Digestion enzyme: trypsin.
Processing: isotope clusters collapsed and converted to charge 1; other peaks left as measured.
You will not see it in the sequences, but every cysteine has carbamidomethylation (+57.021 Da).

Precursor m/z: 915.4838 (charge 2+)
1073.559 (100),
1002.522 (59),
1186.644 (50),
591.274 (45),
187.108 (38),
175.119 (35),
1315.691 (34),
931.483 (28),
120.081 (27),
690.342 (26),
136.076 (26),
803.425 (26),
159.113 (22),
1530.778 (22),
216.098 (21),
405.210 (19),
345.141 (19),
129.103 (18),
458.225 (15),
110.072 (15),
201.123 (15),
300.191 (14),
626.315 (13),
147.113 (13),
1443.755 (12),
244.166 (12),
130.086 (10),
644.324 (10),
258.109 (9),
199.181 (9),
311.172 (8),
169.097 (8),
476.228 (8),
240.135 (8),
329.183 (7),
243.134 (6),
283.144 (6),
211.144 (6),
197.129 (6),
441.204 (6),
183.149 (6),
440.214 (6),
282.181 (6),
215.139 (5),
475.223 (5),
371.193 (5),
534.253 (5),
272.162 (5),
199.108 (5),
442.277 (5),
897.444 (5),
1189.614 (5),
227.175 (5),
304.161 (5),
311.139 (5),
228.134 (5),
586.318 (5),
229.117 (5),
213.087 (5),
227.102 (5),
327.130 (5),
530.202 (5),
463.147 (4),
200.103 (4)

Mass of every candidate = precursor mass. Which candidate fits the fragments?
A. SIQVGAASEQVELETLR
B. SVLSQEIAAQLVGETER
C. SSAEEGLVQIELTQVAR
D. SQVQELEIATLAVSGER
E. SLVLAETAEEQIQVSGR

Option B: SVLSQEIAAQLVGETER.

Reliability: 99%
Fragment matches: {"1073.559": "y10", "1002.522": "y9", "1186.644": "y11", "591.274": "y5", "187.108": "b2", "175.119": "y1", "1315.691": "y12", "931.483": "y8", "690.342": "y6", "803.425": "y7", "159.113": "a2", "1530.778": "y14", "216.098": "int. SQ", "405.210": "y3", "345.141": "int. SQE", "458.225": "int. LSQE", "201.123": "int. LS", "300.191": "b3", "626.315": "b6-H2O", "1443.755": "y13", "644.324": "b6", "258.109": "int. QE", "311.172": "int. LSQ-H2O", "169.097": "b2-H2O", "329.183": "int. LSQ", "243.134": "int. EI", "282.181": "b3-H2O", "215.139": "int. EI-CO", "371.193": "int. QEI", "534.253": "y4", "304.161": "y2", "327.130": "int. SQE-H2O", "200.103": "int. AQ"}